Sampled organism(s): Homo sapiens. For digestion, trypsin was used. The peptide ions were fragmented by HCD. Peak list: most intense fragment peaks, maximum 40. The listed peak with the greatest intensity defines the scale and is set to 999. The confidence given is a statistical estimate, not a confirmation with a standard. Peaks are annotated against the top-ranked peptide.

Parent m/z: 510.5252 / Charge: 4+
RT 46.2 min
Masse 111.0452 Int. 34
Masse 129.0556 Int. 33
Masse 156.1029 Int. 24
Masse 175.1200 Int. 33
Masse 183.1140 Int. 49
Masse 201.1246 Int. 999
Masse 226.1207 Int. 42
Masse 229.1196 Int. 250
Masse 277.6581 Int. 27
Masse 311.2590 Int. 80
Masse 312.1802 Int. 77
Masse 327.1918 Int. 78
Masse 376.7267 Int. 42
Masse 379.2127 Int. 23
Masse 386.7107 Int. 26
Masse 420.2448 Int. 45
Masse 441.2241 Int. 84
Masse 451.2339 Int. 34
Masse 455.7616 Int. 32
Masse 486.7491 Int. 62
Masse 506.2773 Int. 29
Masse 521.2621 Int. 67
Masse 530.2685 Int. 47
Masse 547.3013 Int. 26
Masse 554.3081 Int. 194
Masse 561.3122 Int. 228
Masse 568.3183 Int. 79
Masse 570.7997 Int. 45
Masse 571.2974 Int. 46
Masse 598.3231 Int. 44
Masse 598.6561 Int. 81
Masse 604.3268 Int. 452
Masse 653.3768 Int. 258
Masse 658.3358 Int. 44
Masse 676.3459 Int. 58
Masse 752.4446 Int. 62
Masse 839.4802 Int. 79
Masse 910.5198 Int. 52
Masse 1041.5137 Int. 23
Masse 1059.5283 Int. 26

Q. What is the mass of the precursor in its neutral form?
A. 2038.072 Da, from (m/z − 1.00728) × 4.

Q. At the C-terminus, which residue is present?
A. R (arginine).

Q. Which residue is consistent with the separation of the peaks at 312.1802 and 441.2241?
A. Gap of 129.0439 observed, consistent with residue mass 129.0426 for glutamate (E).

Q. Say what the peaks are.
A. y1 at 175.1200, y2 at 312.1802, y3 at 441.2241, y4 at 554.3081, y4(2+) at 277.6581, y5 at 653.3768, y5(2+) at 327.1918, y6 at 752.4446, y6(2+) at 376.7267, y7 at 839.4802, y7(2+) at 420.2448, y8 at 910.5198, y8(2+) at 455.7616, y10(2+) at 568.3183, y10(3+) at 379.2127, y15(3+) at 561.3122, y16(3+) at 604.3268, b2 at 229.1196, a2 at 201.1246, internal PQ at 226.1207

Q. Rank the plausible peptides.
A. DLEGFRVSPQASVVLEHR (0.99)

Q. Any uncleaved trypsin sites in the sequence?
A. The sequence shows 1: after R6.